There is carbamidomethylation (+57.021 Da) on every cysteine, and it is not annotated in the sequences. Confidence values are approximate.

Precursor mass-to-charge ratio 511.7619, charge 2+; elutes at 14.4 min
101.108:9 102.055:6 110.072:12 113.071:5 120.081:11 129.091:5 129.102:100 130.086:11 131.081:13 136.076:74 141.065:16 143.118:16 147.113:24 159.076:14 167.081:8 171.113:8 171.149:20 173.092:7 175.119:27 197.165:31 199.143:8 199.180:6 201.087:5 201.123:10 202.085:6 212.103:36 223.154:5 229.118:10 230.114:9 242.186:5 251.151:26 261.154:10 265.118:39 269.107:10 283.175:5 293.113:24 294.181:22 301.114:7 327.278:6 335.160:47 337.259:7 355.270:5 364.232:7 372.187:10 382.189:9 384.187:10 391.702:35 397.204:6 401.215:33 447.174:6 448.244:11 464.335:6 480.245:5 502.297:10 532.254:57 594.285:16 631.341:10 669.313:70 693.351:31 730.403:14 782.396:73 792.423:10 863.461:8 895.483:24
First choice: YEVEIQNK
Chance of being right: 98%
Could also be: none
Theoretical neutral mass: 1021.5080 Da
Explained intensity: 29%
Backbone bonds with an ion: 5 of 7
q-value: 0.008
Protein match: methionine--tRNA ligase (H312_02801, A0A059EXZ3)
Residues: 404-411
Precursor neutral mass: 1021.509 Da
Order not fixed by the main ion series: Y1-E2, I5-Q6
Marked peaks: y_1-H2O = 129.102 | imm. Y = 136.076 | a_2 = 265.118 | y_1 = 147.113 | b_2 = 293.113 | y_6 = 730.403 | y_1-NH3 = 130.086 | y_3-NH3 = 372.187 | y_5 = 631.341 | y_2 = 261.154 | y_4 = 502.297 | imm. K = 101.108 | imm. E = 102.055

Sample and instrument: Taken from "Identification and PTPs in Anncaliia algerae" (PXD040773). The sample comes from Anncaliia algerae. Protease: trypsin. Instrument: Q Exactive HF; fragmentation: HCD.